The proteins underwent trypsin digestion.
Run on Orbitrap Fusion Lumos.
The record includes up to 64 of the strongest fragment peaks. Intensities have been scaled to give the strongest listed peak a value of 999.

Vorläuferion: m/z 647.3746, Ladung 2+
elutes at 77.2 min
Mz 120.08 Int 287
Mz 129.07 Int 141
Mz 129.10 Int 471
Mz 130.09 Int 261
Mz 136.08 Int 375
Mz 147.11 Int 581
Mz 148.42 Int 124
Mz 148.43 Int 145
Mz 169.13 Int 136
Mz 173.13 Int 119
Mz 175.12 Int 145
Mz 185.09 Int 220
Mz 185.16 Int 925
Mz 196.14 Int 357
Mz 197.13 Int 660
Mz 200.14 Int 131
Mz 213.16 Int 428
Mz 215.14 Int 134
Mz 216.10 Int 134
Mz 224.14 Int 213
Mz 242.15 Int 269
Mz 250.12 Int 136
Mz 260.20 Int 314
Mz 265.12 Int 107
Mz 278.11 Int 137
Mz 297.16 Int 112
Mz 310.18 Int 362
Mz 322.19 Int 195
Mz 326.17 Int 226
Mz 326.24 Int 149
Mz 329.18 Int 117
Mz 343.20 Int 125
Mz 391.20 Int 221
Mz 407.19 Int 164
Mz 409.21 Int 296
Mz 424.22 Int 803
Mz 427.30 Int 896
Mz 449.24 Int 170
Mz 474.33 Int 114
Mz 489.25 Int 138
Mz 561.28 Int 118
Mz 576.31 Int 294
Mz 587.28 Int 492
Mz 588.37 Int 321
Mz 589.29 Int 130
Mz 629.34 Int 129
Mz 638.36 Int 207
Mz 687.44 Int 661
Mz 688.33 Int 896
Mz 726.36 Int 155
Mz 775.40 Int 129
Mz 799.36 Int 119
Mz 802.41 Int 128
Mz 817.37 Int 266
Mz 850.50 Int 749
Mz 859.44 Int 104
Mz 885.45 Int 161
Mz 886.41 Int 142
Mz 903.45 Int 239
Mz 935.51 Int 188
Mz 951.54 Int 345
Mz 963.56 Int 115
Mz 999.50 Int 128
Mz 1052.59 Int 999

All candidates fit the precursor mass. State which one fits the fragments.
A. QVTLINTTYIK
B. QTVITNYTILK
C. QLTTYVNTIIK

Option C, QLTTYVNTIIK. b and y ions matched to peaks: 3 for A, 4 for B and 10 for C.

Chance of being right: 99%
Peak annotations: y_9+ at 1052.59 | y_7+ at 850.50 | y_6+ at 687.44 | y_1+ at 147.11 | y_1-H2O+ at 129.10 | imm(Y) at 136.08 | y_8+ at 951.54 | y_5+ at 588.37 | y_2+ at 260.20 | b_2+ at 242.15 | y_1-NH3+ at 130.09 | b_8-H2O+ at 903.45 | b_3-NH3+ at 326.17 | b_2-H2O+ at 224.14 | parent-H2O++ at 638.36 | b_5-H2O+ at 589.29 | b_7-H2O+ at 802.41 | b_3+ at 343.20 | int. NTI at 329.18 | y_4+ at 474.33